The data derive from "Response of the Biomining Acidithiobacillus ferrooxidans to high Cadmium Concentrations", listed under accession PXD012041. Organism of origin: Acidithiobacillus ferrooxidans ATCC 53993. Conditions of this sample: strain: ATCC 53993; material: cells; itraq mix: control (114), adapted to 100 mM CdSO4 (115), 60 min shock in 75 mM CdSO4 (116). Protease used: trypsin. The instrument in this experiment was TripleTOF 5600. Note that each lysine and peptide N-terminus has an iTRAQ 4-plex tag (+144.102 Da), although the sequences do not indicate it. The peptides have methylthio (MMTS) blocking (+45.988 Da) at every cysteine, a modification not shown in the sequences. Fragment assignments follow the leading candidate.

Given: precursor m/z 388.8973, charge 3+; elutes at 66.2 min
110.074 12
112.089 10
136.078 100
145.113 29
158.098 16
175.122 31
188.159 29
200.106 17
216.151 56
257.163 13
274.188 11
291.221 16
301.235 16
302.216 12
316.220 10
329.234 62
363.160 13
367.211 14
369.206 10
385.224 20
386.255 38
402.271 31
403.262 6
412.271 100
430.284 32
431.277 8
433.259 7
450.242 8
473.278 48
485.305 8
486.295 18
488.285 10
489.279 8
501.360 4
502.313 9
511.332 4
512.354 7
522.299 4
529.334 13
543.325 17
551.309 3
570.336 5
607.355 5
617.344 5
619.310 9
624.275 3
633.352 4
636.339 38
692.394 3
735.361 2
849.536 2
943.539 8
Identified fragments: {"175.122": "y1", "274.188": "y2", "473.278": "y4", "636.339": "y5", "216.151": "b1", "329.234": "b2", "430.284": "b3", "257.163": "y2-NH3", "385.224": "y3-NH3", "619.310": "y5-NH3", "412.271": "b3-H2O", "511.332": "b4-H2O", "301.235": "a2", "200.106": "internal AQ", "112.089": "immonium R-NH3", "136.078": "immonium Y"}
What it could be:
* ALTVYAQVR [firm]
Monoisotopic mass: 1163.6784 Da | Mass error: -7.2 ppm | Bond coverage: 7 of 8 | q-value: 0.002 | Residues whose order the peaks leave open: A6-Q7